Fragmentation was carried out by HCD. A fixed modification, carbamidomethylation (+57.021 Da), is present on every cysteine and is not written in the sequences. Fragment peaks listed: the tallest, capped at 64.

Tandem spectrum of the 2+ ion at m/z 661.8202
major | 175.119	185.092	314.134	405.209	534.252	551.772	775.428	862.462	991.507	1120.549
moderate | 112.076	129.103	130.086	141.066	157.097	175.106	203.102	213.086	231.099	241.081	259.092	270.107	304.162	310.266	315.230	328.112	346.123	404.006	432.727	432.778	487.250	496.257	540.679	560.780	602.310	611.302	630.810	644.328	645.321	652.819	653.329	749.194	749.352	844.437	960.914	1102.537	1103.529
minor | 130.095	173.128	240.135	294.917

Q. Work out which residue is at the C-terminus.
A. Arginine, R.

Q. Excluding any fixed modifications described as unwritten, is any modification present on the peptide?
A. No, none to report.

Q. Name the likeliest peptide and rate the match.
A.
1. TTEESIKETER | strong, 90%

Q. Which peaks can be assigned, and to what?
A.
y1 175.119
y2 304.162
y3 405.209
y4 534.252
y6 775.428
y7 862.462
y8 991.507
y8++ 496.257
y9 1120.549
y9++ 560.780
y10++ 611.302
b2 203.102
y5-NH3 645.321
y8-H2O++ 487.250
y9-H2O 1102.537
y9-NH3 1103.529
y9-H2O++ 551.772
b2-H2O 185.092
b3-H2O 314.134
a2 175.106
p-H2O++ 652.819
internal-TE-H2O 213.086
internal-TE 231.099
internal-EE-H2O 241.081
internal-EE 259.092
internal-EES-H2O 328.112
internal-EES 346.123

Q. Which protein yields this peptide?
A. Guanine deaminase (GDA, Q9Y2T3), residues 183 to 193.